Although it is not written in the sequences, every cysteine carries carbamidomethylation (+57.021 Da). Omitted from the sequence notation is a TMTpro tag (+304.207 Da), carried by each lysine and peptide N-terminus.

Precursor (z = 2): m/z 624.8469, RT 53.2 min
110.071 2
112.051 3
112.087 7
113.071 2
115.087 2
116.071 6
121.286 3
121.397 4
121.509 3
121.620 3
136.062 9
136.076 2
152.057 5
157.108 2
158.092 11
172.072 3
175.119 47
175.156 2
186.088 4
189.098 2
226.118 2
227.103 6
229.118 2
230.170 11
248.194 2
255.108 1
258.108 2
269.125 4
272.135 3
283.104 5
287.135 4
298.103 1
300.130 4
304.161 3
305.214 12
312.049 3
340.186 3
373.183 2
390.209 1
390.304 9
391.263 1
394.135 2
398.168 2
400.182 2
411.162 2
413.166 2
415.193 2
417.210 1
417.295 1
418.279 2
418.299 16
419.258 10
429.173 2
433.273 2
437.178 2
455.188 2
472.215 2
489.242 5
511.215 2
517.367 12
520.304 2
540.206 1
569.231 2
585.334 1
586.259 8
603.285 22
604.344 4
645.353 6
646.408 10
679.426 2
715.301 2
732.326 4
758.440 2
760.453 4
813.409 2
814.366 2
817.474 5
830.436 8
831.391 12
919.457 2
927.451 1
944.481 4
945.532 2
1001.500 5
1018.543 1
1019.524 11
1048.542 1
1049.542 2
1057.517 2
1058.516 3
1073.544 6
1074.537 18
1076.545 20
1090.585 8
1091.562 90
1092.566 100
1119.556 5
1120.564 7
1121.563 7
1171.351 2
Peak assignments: y1 (175.119) | y2 (304.161) | y4 (489.242) | y5 (603.285) | y6 (732.326) | y7 (831.391) | b1 (418.299) | b2 (517.367) | b3 (646.408) | b4 (760.453) | b5 (817.474) | b6 (945.532) | y1-18 (157.108) | y1-17 (158.092) | y2-17 (287.135) | y3-17 (415.193) | y4-17 (472.215) | y5-17 (586.259) | y6-17 (715.301) | y7-17 (814.366) | a1 (390.304) | internal-NGQ (300.130) | internal-VENG (400.182) | internal-ENGQ (429.173) | Imm-R-17 (112.087) | whole tag (305.214)
Interpretation: IVENGQER
Conf.: secure, 99%
Lower-ranked matches: nothing close
Mods: only the fixed ones; Molecular formula: C46[13C]7H90N14[15N]2O18; Precursor error: -0.2 ppm; Bond coverage: 7 of 7; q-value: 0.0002; Measured neutral mass: 1247.679 Da; Order not shown by the fragments: none

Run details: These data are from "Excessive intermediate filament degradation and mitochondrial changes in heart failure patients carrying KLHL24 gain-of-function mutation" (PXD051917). Sample origin: Homo sapiens. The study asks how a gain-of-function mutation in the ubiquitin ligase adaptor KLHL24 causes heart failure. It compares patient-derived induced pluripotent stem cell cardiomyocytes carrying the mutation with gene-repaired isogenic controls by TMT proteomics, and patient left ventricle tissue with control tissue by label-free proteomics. Peptides were produced with trypsin as the protease. The spectra come from Orbitrap Exploris 480, and fragmentation was by HCD.